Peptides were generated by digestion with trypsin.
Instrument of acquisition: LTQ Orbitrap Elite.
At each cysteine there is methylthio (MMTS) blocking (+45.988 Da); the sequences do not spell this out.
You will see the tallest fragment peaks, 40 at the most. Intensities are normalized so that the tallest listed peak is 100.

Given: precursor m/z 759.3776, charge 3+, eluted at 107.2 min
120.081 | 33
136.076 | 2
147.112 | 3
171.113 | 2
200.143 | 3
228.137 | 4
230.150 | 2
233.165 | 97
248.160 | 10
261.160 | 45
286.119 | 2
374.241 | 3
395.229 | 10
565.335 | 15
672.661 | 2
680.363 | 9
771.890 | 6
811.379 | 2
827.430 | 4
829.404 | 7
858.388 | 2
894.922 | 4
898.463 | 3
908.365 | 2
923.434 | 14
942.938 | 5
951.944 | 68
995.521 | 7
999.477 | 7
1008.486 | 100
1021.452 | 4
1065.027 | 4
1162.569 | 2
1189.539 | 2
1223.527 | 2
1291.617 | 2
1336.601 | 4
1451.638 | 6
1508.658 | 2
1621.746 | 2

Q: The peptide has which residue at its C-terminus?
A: The residue is lysine (K).

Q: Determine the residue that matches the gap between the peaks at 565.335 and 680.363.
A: The spacing of 115.028 matches asparagine (N) with deamidation, whose residue mass is 115.027.

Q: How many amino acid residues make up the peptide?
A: A total of 20 residues.

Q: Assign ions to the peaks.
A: y1 +K 147.112; y2 +T 248.160; y3 +F 395.229; y5 +GI 565.335; y6 +N(+0.98) 680.363; y7 +F 827.430; y8 +A 898.463; y9 +P 995.521; y13++ 771.890; y14++ +D 829.404; y15++ +M 894.922; y16++ +G 923.434; y17++ +G 951.944; y18++ +L 1008.486; y18+++ 672.661; y19++ +I 1065.027; b2 +FI 261.160; b3 +L 374.241; y2-H2O 230.150; y17-H2O++ 942.938; y18-H2O++ 999.477; a2 233.165; internal LG 171.113; imm. F 120.081; imm. Y 136.076

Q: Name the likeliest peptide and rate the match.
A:
- FILGGMDNNRYPAFN(+0.98)GIFTK [near certain, 99%]